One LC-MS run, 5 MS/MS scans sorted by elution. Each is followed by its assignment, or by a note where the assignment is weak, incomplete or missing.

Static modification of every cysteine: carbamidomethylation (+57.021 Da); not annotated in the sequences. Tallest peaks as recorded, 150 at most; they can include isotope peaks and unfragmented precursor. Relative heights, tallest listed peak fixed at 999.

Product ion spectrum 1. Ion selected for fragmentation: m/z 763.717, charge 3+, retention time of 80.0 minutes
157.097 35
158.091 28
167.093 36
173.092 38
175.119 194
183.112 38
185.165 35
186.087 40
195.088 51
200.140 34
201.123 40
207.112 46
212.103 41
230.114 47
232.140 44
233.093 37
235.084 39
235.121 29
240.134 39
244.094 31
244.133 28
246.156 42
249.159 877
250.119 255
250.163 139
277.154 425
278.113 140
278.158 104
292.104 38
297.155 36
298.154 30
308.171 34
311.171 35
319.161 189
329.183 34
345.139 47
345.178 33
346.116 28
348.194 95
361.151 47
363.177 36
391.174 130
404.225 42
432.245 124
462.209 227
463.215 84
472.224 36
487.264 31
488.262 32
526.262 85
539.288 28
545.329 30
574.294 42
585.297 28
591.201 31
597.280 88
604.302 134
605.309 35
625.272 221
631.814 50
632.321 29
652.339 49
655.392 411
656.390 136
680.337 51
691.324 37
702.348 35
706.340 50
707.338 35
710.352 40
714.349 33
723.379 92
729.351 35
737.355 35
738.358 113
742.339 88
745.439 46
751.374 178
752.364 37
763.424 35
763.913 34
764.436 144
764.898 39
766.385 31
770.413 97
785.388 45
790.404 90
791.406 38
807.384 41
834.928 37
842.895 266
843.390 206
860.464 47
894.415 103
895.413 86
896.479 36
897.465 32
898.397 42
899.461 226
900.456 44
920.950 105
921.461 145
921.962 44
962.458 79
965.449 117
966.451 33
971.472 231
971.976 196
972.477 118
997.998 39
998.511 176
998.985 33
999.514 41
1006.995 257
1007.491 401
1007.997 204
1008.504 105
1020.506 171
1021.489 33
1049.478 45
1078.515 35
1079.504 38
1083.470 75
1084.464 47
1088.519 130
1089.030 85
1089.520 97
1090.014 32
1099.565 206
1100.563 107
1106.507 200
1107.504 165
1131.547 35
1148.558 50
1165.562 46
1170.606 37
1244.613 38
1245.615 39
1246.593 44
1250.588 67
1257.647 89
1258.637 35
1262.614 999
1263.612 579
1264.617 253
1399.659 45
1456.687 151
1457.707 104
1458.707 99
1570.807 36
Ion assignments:
y1 +R	175.119
y2 +G	232.140
y4 +QQ	488.262
y6 +SM	706.340
y7 +T	807.384
y8 +S	894.415
y9 +A	965.449
y10 +L	1078.515
y11 +S	1165.562
y12 +P	1262.614
y12(2+)	631.814
y13 +H	1399.659
y14 +G	1456.687
y15(2+) +I	785.388
y16(2+) +V	834.928
y18(2+) +GD	920.950
y19(2+) +T	971.472
y20(2+) +A	1006.995
y21(2+) +Y	1088.519
b2 +IY	277.154
b3 +A	348.194
y1-NH3	158.091
y11-NH3	1148.558
y12-H2O	1244.613
y13-H2O(2+)	691.324
y19-H2O(2+)	962.458
y20-H2O(2+)	997.998
y21-H2O(2+)	1079.504
b7-H2O	702.348
b20-H2O(2+)	1020.506
b21-NH3(2+)	1049.478
a2	249.159
GH-CO internal	167.093
AT internal	173.092
SL-H2O internal	183.112
QG internal	186.087
GH internal	195.088
SL internal	201.123
ATG-H2O internal	212.103
ATG internal	230.114
HP internal	235.121
IGH internal	308.171
ATGD internal	345.139
a2 M+1	250.163
b2 M+1	278.158
y12(2+) M+1	632.321
y6 M+1	707.338
y8 M+1	895.413
y9 M+1	966.451
y19(2+) M+1	971.976
y19(2+) M+2	972.477
y20(2+) M+1	1007.491
y20(2+) M+2	1007.997
y20(2+) M+3	1008.504
y21(2+) M+1	1089.030
y12-H2O M+1	1245.615
y12 M+1	1263.612
y12 M+2	1264.617
Peptide matches:
#1 IYATGDVIGHPSLASTSMQQGR	99%
From protein: Soluble pyridine nucleotide transhydrogenase (sthA, Q5LLU3)
Organism: Ruegeria pomeroyi
Order taken from the database: G5-D6, S17-M18

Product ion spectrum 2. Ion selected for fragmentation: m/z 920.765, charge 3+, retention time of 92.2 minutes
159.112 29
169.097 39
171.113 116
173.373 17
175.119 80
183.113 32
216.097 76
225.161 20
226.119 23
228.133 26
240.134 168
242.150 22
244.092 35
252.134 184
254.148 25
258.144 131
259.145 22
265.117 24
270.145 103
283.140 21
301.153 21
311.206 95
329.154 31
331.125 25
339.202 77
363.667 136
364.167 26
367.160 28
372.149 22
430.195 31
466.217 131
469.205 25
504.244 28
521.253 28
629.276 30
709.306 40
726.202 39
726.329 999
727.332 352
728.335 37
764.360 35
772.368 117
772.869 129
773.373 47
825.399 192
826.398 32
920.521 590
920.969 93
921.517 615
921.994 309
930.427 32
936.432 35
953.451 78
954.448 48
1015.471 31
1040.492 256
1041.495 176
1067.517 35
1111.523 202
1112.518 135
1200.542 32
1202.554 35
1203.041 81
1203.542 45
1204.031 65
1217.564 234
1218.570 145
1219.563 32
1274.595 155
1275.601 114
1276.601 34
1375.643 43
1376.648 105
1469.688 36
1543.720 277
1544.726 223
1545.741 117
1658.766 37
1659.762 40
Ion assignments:
y1 +R	175.119
y3 +N(-17.03)G	329.154
y4 +H	466.217
y5 +Y	629.276
y6 +P	726.329
y6(2+)	363.667
y7 +V	825.399
y8 +Q	953.451
y9 +S	1040.492
y10 +A	1111.523
y11 +Y	1274.595
y12 +T	1375.643
y14 +PA	1543.720
y14(2+)	772.368
y15 +D	1658.766
y23(2+)	1202.554
b2 +IG	171.113
b3 +S	258.144
b13	1217.564
y6-NH3	709.306
y8-NH3	936.432
b3-H2O	240.134
b4-H2O	339.202
b13-NH3	1200.542
b16-NH3	1469.688
PA internal	169.097
TN internal	216.097
QV internal	228.133
GGE internal	244.092
PAT-H2O internal	252.134
TY internal	265.117
PAT internal	270.145
GSVG internal	301.153
GGES internal	331.125
NSLD internal	430.195
PATYA internal	504.244
b3 M+1	259.145
y6(2+) M+1	364.167
y6 M+1	727.332
y6 M+2	728.335
y14(2+) M+1	772.869
y14(2+) M+2	773.373
y7 M+1	826.398
y8 M+1	954.448
y9 M+1	1041.495
y10 M+1	1112.518
b13 M+1	1218.570
b13 M+2	1219.563
y11 M+1	1275.601
y11 M+2	1276.601
y14 M+1	1544.726
y14 M+2	1545.741
y15 M+1	1659.762
Peptide matches:
#1 IGSVGGESTNSLDPATYASQVPYHN(-17.03)GR	70%

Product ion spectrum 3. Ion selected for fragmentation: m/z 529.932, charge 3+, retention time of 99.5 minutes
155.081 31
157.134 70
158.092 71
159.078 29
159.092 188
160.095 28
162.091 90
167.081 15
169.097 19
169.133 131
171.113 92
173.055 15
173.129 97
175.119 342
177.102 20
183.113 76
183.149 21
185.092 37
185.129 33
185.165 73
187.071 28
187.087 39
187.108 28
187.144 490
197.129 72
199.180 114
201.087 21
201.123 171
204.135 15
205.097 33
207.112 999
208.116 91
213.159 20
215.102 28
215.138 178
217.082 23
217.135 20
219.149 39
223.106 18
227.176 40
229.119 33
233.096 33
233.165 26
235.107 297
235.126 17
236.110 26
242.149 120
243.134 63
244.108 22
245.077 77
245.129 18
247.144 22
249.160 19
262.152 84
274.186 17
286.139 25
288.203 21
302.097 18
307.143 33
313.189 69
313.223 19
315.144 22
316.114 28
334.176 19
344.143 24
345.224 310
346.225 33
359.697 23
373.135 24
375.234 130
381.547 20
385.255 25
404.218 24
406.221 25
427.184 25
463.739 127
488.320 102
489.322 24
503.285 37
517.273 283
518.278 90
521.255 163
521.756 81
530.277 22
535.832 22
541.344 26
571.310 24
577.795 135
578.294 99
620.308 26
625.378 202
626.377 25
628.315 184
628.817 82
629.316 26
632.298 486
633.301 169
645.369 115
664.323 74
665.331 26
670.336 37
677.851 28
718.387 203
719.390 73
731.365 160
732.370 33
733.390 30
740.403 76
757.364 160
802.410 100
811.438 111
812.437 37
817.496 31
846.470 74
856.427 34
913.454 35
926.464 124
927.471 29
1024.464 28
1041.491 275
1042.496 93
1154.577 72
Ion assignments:
y1 +R	175.119
y2 +I	288.203
y3 +G	345.224
y5 +GD	517.273
y6 +D	632.298
y7 +V	731.365
y8 +A	802.410
b2 +LL	227.176
b8	856.427
y1-NH3	158.092
a2	199.180
AVD internal	286.139
AGW internal	315.144
DEA internal	316.114
DEAG internal	373.135
imm. W	159.092
imm. W M+1	160.095
y3 M+1	346.225
y5 M+1	518.278
y6 M+1	633.301
y7 M+1	732.370
Peptide matches:
#1 LLDEAGWAVDGDGIR with an M+1 precursor	99%
From protein: Oligopeptide/dipeptide uptake family ABC transporter, periplasmic substrate-binding protein (yejA, Q5LMM6)
Organism: Ruegeria pomeroyi
Order taken from the database: D3-W7, G11-D12

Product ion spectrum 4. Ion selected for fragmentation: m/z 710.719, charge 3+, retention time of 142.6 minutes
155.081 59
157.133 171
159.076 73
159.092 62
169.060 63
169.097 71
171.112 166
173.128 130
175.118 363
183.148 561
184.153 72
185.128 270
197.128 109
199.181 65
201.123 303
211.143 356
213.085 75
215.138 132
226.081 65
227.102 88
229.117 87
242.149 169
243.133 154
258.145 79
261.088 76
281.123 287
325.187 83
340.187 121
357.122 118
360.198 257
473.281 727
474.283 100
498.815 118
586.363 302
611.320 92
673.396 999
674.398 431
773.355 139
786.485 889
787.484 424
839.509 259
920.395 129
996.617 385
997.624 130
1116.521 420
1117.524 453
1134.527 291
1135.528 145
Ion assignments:
y1 +R	175.118
y3 +QG	360.198
y4 +L	473.281
y5 +I	586.363
y6 +S	673.396
y7 +L	786.485
y9 +PI	996.617
y9(2+)	498.815
b2 +AN(-17.03)	169.060
b3 +G	226.081
b4 +M	357.122
b9	920.395
b11 +LT	1134.527
b11-H2O	1116.521
SL-CO internal	173.128
PI-CO internal	183.148
LT-H2O internal	197.128
SL internal	201.123
PI internal	211.143
LT internal	215.138
PE internal	227.102
LQ internal	242.149
EL internal	243.133
PEL internal	340.187
PI-CO internal M+1	184.153
y4 M+1	474.283
y6 M+1	674.398
y7 M+1	787.484
y9 M+1	997.624
b11-H2O M+1	1117.524
b11 M+1	1135.528
Peptide matches:
#1 AN(-17.03)GMPELHSLTPILSILQGR	70%

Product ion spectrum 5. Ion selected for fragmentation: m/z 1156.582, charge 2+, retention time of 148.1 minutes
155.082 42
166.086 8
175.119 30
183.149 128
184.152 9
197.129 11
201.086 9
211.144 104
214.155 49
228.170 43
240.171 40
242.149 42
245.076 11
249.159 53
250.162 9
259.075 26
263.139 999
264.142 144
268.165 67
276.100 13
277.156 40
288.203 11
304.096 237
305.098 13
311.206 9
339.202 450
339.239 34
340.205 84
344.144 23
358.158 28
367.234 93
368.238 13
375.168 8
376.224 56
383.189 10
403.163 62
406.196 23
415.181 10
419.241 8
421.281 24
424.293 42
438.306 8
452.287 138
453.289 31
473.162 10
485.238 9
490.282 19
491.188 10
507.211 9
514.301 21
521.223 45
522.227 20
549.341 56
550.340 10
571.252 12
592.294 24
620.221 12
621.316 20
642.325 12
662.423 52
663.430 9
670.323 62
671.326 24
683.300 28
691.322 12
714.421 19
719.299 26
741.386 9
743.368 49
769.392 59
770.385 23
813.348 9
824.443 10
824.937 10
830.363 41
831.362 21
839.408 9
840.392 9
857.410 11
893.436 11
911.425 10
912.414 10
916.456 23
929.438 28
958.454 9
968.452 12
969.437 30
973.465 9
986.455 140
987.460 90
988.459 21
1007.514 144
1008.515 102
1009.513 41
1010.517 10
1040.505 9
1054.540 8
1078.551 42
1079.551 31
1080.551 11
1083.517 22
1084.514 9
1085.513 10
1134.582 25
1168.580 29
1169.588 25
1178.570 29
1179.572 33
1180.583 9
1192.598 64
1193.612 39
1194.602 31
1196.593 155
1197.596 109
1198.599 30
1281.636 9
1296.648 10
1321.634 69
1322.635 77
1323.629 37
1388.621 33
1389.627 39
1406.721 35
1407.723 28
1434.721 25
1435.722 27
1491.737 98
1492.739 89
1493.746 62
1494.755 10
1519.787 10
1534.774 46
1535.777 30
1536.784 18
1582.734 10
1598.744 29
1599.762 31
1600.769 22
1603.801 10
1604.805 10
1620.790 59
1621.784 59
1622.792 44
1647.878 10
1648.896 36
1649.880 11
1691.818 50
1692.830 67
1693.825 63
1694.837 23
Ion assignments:
y1 +F	166.086
y2 +P	263.139
y3 +I	376.224
y6 +PIQ	714.421
b3 +DGM	304.096
b4 +V	403.163
b7 +PGI	670.323
b8 +V	769.392
b9 +F	916.456
b10 +G	973.465
b14	1388.621
b16 +PL	1598.744
a3	276.100
a4	375.168
a7	642.325
PGI internal	268.165
PIQ internal	339.202
VPGI internal	367.234
PLPI internal	421.281
LPIQ internal	452.287
PGIVF internal	514.301
PLPIQ internal	549.341
PLPIQI internal	662.423
y2 M+1	264.142
b3 M+1	305.098
PIQ internal M+1	340.205
VPGI internal M+1	368.238
LPIQ internal M+1	453.289
PLPIQ internal M+1	550.340
PLPIQI internal M+1	663.430
b7 M+1	671.326
b14 M+1	1389.627
Peptide matches:
#1 DGMVPGIVFGGDNEPLPIQIPF	90%
From protein: Large ribosomal subunit protein bL25 (rplY, Q5LV90)
Organism: Ruegeria pomeroyi
Order taken from the database: D1-M3, P5-I7, G11-E14, P15-L16, P17-Q19

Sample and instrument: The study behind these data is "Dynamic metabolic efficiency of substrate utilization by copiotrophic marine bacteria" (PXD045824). The study covers Alteromonas macleodii and Ruegeria pomeroyi DSS-3. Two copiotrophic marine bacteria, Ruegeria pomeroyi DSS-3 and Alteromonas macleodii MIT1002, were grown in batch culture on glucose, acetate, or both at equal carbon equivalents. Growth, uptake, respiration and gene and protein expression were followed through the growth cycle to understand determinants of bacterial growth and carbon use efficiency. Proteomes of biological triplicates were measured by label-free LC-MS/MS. The enzyme used for digestion was trypsin. Data acquired on Orbitrap Fusion.